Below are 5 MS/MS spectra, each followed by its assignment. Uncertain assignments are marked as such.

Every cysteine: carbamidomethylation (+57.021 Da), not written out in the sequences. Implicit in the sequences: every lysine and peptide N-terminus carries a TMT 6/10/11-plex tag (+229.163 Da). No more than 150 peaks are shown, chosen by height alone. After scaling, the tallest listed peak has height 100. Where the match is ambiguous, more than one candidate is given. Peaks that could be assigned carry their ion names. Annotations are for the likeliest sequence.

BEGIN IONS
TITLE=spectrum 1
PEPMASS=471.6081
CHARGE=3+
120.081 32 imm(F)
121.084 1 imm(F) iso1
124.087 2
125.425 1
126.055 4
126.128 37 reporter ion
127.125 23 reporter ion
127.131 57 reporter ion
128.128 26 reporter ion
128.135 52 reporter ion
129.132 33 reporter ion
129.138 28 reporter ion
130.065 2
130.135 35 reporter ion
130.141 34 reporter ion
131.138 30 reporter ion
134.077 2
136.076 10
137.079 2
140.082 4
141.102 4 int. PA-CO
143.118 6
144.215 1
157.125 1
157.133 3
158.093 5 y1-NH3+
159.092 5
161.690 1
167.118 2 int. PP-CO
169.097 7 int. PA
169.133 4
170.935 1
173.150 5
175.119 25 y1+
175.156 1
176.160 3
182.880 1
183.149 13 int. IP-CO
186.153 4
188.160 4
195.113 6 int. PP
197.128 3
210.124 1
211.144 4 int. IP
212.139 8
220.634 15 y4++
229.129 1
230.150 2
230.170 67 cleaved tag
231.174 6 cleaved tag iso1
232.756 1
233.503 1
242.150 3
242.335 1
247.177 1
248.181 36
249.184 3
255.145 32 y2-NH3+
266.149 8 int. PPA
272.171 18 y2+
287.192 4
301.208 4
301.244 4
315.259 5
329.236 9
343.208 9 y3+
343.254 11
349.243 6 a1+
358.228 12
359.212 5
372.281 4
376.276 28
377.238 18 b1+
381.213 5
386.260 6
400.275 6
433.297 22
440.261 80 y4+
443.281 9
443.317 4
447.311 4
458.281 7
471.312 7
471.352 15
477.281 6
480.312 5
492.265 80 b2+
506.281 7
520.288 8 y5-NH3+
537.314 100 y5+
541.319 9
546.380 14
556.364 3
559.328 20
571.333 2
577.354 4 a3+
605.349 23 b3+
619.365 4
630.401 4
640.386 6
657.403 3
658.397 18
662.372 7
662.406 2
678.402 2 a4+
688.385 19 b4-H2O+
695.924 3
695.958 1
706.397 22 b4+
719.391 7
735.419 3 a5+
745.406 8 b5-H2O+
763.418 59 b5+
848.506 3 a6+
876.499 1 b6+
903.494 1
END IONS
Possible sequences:
1) FDLTGIPPAPR	90%
Elemental formula: C63[13C]4H106N15[15N]O17
Mass error: -0.1 ppm
Explained intensity: 71%

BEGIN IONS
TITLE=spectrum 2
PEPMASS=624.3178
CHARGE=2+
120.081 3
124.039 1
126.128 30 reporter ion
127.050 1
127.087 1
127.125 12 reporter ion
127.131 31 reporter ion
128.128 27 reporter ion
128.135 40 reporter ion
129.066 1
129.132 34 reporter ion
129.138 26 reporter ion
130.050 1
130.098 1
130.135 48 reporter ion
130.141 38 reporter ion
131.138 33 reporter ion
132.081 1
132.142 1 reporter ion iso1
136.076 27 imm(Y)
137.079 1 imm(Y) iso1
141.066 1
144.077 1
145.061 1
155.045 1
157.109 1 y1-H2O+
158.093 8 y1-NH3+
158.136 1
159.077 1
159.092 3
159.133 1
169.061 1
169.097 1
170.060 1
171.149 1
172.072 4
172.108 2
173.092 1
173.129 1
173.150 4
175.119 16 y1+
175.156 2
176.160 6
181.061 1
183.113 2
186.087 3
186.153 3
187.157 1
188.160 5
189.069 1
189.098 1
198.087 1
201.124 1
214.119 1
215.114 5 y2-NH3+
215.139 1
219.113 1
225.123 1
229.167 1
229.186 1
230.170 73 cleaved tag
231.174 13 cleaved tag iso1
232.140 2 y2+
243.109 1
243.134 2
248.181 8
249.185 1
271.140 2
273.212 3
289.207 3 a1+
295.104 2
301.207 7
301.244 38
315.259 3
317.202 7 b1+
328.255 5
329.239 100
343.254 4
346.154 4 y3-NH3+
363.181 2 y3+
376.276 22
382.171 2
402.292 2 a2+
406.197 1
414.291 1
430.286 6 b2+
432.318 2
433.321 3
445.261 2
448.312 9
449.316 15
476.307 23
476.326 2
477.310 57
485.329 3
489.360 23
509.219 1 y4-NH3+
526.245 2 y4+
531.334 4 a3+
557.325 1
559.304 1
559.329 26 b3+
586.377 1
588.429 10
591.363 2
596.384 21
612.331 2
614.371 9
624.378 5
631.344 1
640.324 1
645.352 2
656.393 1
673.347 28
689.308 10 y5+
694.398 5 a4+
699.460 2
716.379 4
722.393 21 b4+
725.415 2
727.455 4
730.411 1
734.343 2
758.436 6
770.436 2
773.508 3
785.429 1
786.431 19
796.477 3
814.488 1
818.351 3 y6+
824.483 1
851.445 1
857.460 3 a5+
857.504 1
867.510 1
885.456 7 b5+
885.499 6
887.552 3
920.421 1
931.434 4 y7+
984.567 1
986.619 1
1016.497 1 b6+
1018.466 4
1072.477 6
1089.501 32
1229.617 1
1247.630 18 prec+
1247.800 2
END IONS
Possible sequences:
1) SLEYYMGR	99%
Elemental formula: C53[13C]4H87N12[15N]O16S
Mass error: -0.7 ppm
Explained intensity: 50%
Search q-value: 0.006

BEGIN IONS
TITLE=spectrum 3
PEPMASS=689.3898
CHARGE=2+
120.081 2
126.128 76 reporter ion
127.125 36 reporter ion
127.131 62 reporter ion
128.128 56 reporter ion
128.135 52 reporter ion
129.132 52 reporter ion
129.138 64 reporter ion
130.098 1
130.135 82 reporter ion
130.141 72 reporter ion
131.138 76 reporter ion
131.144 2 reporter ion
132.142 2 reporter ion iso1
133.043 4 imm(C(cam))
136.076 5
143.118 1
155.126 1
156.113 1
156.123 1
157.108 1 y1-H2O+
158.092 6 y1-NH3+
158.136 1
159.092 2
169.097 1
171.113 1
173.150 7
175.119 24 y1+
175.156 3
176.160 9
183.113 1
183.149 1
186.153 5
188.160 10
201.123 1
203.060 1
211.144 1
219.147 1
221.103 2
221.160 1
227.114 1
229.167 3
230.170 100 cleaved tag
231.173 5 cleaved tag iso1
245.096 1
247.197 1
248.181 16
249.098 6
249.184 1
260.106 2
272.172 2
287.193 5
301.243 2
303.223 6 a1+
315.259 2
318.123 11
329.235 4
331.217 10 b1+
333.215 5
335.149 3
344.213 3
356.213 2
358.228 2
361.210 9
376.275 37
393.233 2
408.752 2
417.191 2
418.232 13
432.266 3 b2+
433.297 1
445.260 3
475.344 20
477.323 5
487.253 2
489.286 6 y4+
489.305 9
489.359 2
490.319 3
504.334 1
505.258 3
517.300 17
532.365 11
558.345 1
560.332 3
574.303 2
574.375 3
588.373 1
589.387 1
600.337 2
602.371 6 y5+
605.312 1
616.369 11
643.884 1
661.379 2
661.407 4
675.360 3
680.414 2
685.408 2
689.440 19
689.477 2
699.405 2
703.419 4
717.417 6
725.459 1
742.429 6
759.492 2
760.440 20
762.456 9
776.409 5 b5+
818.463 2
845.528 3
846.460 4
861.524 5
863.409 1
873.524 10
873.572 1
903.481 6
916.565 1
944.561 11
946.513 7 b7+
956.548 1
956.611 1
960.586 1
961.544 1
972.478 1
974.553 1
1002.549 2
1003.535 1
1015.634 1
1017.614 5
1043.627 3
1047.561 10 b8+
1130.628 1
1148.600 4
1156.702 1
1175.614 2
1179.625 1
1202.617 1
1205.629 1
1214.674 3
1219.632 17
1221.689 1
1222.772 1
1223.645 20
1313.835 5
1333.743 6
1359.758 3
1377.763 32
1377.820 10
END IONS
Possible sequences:
1) TTCLALGTRR	55%

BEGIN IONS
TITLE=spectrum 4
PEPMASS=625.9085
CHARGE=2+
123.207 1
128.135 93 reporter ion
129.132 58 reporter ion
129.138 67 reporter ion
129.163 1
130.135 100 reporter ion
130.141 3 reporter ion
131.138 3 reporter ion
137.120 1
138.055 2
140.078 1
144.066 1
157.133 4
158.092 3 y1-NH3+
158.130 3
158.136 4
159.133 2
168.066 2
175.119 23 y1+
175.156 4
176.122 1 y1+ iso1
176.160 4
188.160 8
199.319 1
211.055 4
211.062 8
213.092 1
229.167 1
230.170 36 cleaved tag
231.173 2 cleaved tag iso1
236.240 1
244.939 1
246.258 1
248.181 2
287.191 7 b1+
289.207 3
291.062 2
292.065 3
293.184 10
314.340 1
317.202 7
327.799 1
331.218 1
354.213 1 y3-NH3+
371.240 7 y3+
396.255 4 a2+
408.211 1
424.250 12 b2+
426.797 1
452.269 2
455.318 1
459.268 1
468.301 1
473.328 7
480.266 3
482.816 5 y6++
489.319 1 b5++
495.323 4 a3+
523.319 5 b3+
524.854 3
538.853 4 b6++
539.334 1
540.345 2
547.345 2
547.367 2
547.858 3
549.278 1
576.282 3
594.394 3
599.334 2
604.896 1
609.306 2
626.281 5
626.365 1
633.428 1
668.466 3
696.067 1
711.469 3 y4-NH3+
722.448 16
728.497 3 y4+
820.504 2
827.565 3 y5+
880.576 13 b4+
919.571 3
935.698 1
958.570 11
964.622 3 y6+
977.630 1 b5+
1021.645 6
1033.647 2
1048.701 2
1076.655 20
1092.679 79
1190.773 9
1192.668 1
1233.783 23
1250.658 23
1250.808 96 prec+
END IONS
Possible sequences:
1) GHVKPVR	99%
Elemental formula: C51[13C]8H101N15[15N]2O12
Mass error: -0.0 ppm
Explained intensity: 63%

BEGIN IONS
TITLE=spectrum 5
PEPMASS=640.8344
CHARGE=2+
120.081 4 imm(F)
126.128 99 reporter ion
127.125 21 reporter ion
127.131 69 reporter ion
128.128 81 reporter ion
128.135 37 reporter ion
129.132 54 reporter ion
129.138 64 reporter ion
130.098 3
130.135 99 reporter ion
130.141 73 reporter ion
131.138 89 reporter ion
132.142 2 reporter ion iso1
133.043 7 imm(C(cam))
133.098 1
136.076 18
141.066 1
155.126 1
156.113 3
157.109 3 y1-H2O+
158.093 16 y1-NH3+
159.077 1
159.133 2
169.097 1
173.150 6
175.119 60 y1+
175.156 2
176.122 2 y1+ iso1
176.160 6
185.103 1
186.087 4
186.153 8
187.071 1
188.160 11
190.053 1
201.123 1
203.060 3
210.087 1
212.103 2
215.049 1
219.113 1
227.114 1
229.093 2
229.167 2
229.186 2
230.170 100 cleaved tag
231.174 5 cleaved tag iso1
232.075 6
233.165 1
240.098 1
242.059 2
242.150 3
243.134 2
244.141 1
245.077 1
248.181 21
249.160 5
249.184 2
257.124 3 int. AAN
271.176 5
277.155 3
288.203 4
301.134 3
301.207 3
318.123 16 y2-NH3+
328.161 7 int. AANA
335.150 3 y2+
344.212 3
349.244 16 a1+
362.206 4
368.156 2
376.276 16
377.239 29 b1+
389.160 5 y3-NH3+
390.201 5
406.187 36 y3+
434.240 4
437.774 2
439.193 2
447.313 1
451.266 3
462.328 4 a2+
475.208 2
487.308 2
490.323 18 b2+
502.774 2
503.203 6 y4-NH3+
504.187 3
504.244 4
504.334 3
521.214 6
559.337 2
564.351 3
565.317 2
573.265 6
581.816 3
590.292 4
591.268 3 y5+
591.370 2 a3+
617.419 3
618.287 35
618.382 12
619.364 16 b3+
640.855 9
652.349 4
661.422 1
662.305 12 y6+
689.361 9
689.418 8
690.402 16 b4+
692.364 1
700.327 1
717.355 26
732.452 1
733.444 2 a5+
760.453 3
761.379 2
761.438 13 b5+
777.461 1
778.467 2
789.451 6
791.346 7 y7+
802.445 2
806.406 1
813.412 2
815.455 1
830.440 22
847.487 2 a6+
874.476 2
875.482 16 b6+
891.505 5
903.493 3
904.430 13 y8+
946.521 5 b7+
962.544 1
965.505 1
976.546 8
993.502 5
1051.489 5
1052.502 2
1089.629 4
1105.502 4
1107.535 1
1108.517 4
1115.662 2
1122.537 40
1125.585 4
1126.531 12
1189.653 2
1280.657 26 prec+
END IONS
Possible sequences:
1) FLQ(+0.98)AANACR	90%
2) FLQAAN(+0.98)ACR	10%
The peaks do not settle the modification site.
Elemental formula: C52[13C]4H90N15[15N]O16S
Mass error: -0.3 ppm
Explained intensity: 70%

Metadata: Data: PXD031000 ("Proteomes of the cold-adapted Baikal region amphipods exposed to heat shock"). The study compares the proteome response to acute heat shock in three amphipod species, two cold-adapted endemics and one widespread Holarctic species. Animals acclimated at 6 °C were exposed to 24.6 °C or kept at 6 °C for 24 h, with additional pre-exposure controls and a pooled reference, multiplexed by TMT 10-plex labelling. The peptides result from digestion with trypsin. The mass spectrometer was Q Exactive. Fragments with a clear isotope pattern were recalculated as singly charged ions.